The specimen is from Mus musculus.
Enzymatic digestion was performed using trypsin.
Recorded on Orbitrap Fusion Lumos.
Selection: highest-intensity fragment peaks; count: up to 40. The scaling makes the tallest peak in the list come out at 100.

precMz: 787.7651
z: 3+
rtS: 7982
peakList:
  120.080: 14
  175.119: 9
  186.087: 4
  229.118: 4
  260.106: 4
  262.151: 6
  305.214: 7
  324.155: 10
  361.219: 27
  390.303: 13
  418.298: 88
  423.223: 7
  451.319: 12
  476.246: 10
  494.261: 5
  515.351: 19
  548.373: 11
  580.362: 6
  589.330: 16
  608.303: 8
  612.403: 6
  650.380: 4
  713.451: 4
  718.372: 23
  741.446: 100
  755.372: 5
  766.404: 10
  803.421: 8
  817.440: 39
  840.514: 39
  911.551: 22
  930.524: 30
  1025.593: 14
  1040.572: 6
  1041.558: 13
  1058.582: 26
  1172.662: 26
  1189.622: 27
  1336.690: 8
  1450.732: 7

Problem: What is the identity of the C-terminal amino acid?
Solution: That is arginine (R).

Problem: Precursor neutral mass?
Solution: With 1.00728 as the proton mass, (m/z − 1.00728) × 3 = 2360.273 Da.

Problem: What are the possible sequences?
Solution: (tmtpro)-LPPEVANFMQLVELDVSR 99%

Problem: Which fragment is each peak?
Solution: imm(F) at 120.080; y(1) at 175.119; internal-AN at 186.087; internal-EV at 229.118; internal-MQ at 260.106; y(2) at 262.151; intact tag at 305.214; internal-PPE at 324.155; y(3) at 361.219; a(1) at 390.303; b(1) at 418.298; internal-PPEV at 423.223; y(4) at 476.246; internal-PPEVA at 494.261; b(2) at 515.351; y(5) at 589.330; internal-PPEVAN at 608.303; b(3) at 612.403; a(4) at 713.451; y(6) at 718.372; b(4) at 741.446; y(7) at 817.440; b(5) at 840.514; b(6) at 911.551; y(8) at 930.524; b(7) at 1025.593; y(9)-H2O at 1040.572; y(9)-NH3 at 1041.558; y(9) at 1058.582; b(8) at 1172.662; y(10) at 1189.622; y(11) at 1336.690; y(12) at 1450.732

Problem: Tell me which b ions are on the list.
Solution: b1, b2, b3, b4, b5, b6, b7 and b8.

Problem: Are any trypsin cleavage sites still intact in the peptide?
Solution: Zero.